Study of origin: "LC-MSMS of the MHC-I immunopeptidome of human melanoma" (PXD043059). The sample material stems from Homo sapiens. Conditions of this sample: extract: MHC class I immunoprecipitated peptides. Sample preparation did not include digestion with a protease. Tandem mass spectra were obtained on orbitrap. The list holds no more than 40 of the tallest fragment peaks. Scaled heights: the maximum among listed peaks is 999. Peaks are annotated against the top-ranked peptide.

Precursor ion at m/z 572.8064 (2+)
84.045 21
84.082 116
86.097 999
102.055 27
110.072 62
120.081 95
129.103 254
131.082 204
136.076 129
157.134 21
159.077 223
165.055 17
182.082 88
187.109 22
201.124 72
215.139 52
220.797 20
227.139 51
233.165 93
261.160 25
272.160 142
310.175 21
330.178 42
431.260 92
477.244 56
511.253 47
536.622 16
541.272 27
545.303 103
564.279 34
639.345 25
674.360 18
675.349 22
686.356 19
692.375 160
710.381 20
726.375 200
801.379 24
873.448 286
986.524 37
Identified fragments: 86.097 imm L/I, 873.448 y7, 159.077 b2, 131.082 a2, 726.375 y6, 272.160 b3, 136.076 imm Y, 84.082 imm K-NH3, 120.081 imm F, 233.165 internal-IF-CO, 182.082 y1, 477.244 internal-FSKN, 511.253 y4, 330.178 internal-SKN, 986.524 y8, 639.345 y5, 261.160 internal-IF, 310.175 y2
Proposed peptide: SAIFSKNSKY
Match probability: 0.99
Alternative assignments: nothing close
PTMs: none | Formula: C52H81N13O16 | Error: +5.1 ppm | Bond coverage: 7 of 9 | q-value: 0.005 | Taxon: Homo sapiens